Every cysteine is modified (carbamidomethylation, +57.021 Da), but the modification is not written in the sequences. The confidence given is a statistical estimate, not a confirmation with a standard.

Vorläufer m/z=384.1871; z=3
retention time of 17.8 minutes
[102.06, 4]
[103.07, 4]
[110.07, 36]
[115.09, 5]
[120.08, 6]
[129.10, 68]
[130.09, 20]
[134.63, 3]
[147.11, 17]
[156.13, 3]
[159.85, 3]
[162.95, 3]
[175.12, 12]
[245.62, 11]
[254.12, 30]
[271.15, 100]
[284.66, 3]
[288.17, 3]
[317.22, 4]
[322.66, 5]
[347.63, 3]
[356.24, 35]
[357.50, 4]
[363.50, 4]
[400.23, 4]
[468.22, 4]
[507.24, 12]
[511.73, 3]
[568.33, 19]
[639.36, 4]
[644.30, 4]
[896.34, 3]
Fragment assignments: y1 +K = 147.11, y5 = 507.24, y5++ = 254.12, y6 +H = 644.30, y9++ +GSF = 468.22, y10++ +S = 511.73, y1-H2O = 129.10, y1-NH3 = 130.09, b5-NH3++ = 245.62, imm E = 102.06, imm H = 110.07, imm F = 120.08
ID: KSGSFHSSGEK - 99%
Chemical formula: C48H75N15O18
Cleavages seen: 5 of 10
Protein: Pre-B-cell leukemia transcription factor-interacting protein 1 (PBXIP1, Q96AQ6)
Location: 544-554
Organism: Homo sapiens
Neutral mass: 1149.539 Da

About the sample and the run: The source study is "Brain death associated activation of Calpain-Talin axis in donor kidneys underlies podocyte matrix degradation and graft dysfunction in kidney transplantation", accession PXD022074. Taxonomy: Homo sapiens. Sample conditions: run type: fraction series; material: kidney cortex biopsy, pooled; fraction: gel slice 08. The proteins had been digested by trypsin. Instrument used: Q Exactive HF.